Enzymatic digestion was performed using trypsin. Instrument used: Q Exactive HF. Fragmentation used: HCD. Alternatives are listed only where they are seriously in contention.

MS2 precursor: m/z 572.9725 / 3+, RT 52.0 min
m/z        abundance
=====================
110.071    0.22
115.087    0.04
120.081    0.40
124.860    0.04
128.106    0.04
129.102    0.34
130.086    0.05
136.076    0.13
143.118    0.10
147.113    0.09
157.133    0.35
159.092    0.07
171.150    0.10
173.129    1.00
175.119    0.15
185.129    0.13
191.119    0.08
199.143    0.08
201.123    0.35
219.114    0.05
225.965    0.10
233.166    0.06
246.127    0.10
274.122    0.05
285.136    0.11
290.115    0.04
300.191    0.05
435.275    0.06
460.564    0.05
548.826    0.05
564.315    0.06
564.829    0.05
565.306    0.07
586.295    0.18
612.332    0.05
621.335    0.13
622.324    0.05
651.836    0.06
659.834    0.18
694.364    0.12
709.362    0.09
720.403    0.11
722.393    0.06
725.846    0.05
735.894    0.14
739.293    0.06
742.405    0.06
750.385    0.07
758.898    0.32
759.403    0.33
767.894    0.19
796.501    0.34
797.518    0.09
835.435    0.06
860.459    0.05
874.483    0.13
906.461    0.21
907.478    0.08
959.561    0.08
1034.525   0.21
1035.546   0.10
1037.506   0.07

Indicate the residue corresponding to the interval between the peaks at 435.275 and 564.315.
The interval measures 129.040 and matches glutamate (E), residue mass 129.043.

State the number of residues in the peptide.
Its length is 15 residues.

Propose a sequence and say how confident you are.
SIVVFHQADVGEFIR
Assignment confidence: 99%

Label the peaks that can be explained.
173.129 a2; 120.081 Imm-F; 201.123 b2; 759.403 y13 2+ 13C; 758.898 y13 2+; 110.071 Imm-H; 1034.525 y9; 906.461 y8; 586.295 y10 2+; 659.834 y11 2+; 175.119 y1; 621.335 y5; 720.403 y6; 285.136 FH internal; 171.150 VV-CO internal; 709.362 y12 2+; 199.143 VV internal; 750.385 y13-NH3 2+; 835.435 y7; 564.315 y4; 435.275 y3; 300.191 b3

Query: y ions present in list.
y1, y3, y4, y5, y6, y7, y8, y9, y10, y11, y12 and y13.

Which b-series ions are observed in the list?
b2 and b3.

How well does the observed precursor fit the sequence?
-2.2 ppm, based on a calculated m/z of 572.9738.